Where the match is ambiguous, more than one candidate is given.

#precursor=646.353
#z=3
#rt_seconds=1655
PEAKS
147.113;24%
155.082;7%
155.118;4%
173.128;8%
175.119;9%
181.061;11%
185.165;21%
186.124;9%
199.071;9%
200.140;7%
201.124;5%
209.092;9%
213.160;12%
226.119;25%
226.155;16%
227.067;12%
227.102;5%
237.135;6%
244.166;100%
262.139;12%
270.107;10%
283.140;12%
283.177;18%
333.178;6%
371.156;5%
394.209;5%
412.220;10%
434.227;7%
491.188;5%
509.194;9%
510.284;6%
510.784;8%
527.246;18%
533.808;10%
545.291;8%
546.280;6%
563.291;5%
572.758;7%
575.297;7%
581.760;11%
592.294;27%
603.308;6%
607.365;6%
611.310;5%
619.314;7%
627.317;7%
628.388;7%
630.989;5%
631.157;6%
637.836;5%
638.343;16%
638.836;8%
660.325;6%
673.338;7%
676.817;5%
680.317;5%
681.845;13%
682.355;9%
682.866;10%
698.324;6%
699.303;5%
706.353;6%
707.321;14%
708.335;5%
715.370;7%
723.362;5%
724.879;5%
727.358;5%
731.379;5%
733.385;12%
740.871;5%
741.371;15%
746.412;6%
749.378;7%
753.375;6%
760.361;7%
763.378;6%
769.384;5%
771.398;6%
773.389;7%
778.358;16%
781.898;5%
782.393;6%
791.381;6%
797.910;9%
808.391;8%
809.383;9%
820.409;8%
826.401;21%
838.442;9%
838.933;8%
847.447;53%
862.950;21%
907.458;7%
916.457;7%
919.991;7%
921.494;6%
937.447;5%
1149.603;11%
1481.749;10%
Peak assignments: 147.113 y1 +K | 244.166 y2 +P | 862.950 y15^2+ | 213.160 b2 +VL | 921.494 b8 | 1149.603 b10 +LD | 682.866 b12^2+ +SK | 733.385 b13^2+ +T | 847.447 b15^2+ +ID | 226.155 y2-H2O | 724.879 b13-NH3^2+ | 838.442 b15-H2O^2+ | 838.933 b15-NH3^2+ | 185.165 a2
Best candidate: VLAQSRHELDSKTIDPK
Estimated confidence: 90%
Not ruled out: n/a
Modifications: none
Calculated mass: 1936.0378 Da
Backbone bonds with an ion: 7 of 16
Species: Mus musculus
Observed mass: 1936.037 Da
Order not fixed by the main ion series: V1-L2, A3-E8, L9-D10, S11-K12, I14-D15

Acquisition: Biological source: Mus musculus. Conditions of this sample: strain: NRAS-mutated mouse melanoma cells; material: cultured melanoma cells; medium: HAM F-12 with 10% fetal bovine serum; extract: anti-ARAF immunoprecipitation, on-bead tryptic digest. The protease used was trypsin. Instrument: Q Exactive HF-X (fragmentation by HCD).